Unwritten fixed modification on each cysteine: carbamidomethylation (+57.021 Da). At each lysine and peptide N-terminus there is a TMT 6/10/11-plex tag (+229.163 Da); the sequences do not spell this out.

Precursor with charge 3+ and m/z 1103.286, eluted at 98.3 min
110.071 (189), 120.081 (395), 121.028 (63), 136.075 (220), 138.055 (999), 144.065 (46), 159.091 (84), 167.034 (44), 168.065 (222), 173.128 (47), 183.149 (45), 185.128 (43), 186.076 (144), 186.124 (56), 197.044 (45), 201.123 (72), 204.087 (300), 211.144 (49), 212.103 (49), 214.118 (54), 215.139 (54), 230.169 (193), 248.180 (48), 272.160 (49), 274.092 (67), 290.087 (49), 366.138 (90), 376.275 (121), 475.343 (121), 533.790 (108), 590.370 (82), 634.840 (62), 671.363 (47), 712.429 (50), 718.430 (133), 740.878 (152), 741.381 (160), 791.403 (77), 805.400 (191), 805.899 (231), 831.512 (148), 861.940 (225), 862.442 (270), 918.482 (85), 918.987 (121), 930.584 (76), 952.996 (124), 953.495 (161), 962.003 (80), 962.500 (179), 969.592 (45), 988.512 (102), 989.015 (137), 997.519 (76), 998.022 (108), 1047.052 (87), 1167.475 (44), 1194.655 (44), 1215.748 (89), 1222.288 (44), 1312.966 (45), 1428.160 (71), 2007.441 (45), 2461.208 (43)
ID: GCFKDTTPDELLSAVLTAVLQDVK (confidence 99%)
Calculated monoisotopic mass: 3306.8354 Da; Intensity explained: 53%; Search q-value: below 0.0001; Organism: Mus musculus; Measured neutral mass: 3306.836 Da
Peaks accounted for:
120.08	immonium F
230.17	tag ion
272.16	int LSA
376.28	y1+
475.34	y2+
533.79	b5++
590.37	y3+
634.84	b7++
718.43	y4+
740.88	b9++
741.38	b9++ M+1
805.40	b10++
805.90	b10++ M+1
831.51	y5+
861.94	b11++
862.44	b11++ M+1
918.48	b12++
918.99	b12++ M+1
930.58	y6+
953.00	b13-H2O++
953.50	b13-NH3++
962.00	b13++
962.50	b13++ M+1
988.51	b14-H2O++
989.02	b14-H2O++ M+1
997.52	b14++
998.02	b14++ M+1
1047.05	b15++
1215.75	y9+

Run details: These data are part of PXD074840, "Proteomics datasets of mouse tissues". The sample originates from Mus musculus. The proteins had been digested by trypsin. Acquisition: HCD on Orbitrap Exploris 240.